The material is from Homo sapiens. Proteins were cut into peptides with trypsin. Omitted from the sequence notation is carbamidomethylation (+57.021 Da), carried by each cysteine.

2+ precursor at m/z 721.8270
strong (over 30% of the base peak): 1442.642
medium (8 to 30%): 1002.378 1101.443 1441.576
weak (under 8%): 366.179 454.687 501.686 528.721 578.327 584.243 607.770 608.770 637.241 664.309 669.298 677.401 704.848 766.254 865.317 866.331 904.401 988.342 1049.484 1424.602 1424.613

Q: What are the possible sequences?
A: DLLVHVEY[Phospho]CSK
Match confidence: 0.90
Next best: DLLVHVEYCS[Phospho]K (confidence 0.05)

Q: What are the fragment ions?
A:
766.254	y5
865.317	y6
1002.378	y7
501.686	y7++
1101.443	y8
607.770	y9++
664.309	y10++
578.327	b5
677.401	b6
1049.484	b8
1442.642	prec
366.179	internal HVE